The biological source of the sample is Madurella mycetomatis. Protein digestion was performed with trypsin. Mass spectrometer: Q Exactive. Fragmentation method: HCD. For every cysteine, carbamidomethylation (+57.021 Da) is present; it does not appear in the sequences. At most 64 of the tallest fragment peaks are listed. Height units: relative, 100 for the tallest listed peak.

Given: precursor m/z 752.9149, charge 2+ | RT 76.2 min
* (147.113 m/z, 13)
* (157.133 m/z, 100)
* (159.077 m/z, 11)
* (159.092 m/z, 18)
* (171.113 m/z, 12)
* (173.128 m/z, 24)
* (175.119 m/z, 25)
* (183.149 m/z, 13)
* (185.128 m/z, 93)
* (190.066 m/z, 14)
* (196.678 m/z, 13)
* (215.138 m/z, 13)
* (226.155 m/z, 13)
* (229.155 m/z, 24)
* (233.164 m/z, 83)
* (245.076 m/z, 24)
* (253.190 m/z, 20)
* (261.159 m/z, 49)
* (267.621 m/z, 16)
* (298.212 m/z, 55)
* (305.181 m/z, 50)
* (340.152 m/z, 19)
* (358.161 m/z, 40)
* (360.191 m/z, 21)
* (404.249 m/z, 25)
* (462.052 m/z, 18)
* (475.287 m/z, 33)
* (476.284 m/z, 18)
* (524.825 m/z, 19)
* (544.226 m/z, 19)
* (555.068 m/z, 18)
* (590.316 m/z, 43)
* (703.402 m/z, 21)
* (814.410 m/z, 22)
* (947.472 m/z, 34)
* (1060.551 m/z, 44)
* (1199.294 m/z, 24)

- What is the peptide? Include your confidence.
  AIIFIDELDAVGTK (99%)

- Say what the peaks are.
  - y1, 147.113
- a2, 157.133
- internal-GT, 159.077
- internal-AV, 171.113
- b2, 185.128
- internal-IF-CO, 233.164
- internal-DE, 245.076
- internal-IF, 261.159
- b3, 298.212
- y3, 305.181
- internal-IDE-H2O, 340.152
- internal-IDE, 358.161
- y4, 404.249
- y5, 475.287
- y6, 590.316
- y7, 703.402
- y9, 947.472
- y10, 1060.551

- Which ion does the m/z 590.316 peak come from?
  Identity of m/z 590.316: y6 - the last 6 residues (DAVGTK), charge 1+.